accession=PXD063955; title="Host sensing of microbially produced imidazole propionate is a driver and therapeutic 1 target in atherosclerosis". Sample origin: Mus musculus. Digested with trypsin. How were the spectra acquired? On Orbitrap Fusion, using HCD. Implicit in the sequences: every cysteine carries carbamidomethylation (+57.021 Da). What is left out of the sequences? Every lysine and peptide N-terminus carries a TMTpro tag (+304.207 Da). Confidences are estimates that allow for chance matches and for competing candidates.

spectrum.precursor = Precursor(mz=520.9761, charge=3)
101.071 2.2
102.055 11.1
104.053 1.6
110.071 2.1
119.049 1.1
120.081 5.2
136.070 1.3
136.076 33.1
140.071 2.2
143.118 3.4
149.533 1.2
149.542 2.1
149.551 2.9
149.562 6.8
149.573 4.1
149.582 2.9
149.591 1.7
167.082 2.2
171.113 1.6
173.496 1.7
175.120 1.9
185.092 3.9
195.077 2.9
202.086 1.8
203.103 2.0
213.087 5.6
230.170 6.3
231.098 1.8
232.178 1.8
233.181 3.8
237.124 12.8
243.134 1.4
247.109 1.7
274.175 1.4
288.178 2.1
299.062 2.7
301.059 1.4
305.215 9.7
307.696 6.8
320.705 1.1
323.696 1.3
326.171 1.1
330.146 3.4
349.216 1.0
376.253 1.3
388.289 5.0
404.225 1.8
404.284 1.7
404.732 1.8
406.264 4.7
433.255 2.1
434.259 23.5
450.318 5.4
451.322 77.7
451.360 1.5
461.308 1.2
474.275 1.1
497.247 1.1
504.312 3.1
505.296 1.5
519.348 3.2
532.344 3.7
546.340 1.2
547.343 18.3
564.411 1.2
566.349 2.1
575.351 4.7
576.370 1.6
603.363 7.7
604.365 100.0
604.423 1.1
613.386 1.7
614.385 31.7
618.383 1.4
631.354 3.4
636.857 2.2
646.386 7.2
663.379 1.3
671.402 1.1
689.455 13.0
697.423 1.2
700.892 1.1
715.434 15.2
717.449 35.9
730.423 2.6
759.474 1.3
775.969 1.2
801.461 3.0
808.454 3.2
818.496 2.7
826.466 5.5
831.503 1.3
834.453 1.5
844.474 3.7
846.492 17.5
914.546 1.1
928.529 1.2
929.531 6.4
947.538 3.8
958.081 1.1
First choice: ELGIETYK [95%]
Modified residues: only the fixed ones
Precursor error: +0.6 ppm
Intensity explained: 71%
Measured neutral mass: 1559.906 Da
Fragment assignments: 102.055 -> immonium E, 136.076 -> immonium Y, 143.118 -> internal LG-CO, 171.113 -> internal LG, 203.103 -> internal ET-CO, 213.087 -> internal ET-H2O, 231.098 -> internal ET, 243.134 -> internal IE, 305.215 -> intact tag, 307.696 -> y2++, 349.216 -> y3-H2O++, 406.264 -> a1, 434.259 -> b1, 451.322 -> y1, 519.348 -> a2, 547.343 -> b2, 576.370 -> a3, 604.365 -> b3, 614.385 -> y2, 689.455 -> a4, 697.423 -> y3-H2O, 715.434 -> y3, 717.449 -> b4, 818.496 -> a5, 826.466 -> y4-H2O, 844.474 -> y4, 846.492 -> b5, 929.531 -> b6-H2O, 947.538 -> b6